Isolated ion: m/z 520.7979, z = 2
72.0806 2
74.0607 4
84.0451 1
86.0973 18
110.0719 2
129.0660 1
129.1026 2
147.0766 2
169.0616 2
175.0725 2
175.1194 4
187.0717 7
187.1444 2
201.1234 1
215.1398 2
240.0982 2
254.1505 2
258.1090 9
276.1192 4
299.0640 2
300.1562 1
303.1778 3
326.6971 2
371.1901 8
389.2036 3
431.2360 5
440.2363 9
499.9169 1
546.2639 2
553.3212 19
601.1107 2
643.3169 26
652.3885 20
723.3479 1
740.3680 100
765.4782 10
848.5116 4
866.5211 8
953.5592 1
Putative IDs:
1) SSTLVIHQR: 99%
Molecular formula: C44H77N15O14
Theoretical neutral mass: 1039.5774 Da
Bond coverage: 8 of 8
Fragment assignments: 72.0806 V immonium, 74.0607 T immonium, 84.0451 Q-NH3 immonium, 86.0973 L/I immonium, 110.0719 H immonium, 147.0766 a2, 175.0725 b2, 175.1194 y1, 187.1444 TL-CO internal, 215.1398 TL internal, 258.1090 b3-H2O, 276.1192 b3, 303.1778 y2, 326.6971 y5++, 371.1901 b4-H2O, 389.2036 b4, 440.2363 y3, 553.3212 y4, 652.3885 y5, 765.4782 y6, 848.5116 y7-H2O, 866.5211 y7, 953.5592 y8

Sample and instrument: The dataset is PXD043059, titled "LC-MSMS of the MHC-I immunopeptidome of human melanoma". Sample from Homo sapiens. Conditions of this sample: extract: MHC class I immunoprecipitated peptides. No protease was used to prepare these peptides. Spectra from orbitrap.